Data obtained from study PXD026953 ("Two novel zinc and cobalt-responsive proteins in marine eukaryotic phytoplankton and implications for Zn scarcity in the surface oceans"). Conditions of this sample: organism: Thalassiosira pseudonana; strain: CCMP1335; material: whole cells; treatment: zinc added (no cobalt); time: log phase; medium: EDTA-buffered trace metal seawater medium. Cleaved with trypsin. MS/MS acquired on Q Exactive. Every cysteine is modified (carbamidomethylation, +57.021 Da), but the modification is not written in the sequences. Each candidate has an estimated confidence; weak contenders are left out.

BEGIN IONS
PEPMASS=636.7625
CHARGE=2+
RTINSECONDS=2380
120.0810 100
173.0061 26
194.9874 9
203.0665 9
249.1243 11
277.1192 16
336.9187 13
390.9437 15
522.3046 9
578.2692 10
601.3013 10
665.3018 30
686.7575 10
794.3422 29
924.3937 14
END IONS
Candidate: SDFEESGAM[Oxidation]QR
Estimated confidence: highly likely
Modified residues: oxidation on M9
Elemental formula: C50H77N15O22S
Calculated mass: 1271.5088 Da
Precursor mass error: +1.3 ppm
Intensity explained: 70%
Cleavages seen: 4 of 10
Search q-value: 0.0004
Observed mass: 1271.510 Da
Order not shown by the fragments: S1-D2, F3-E4, G7-R11
Ions assigned: 120.0810 is immonium F; 203.0665 is b2; 249.1243 is int(FE-CO); 277.1192 is int(FE); 578.2692 is y5; 601.3013 is y6-CH4SO; 665.3018 is y6; 794.3422 is y7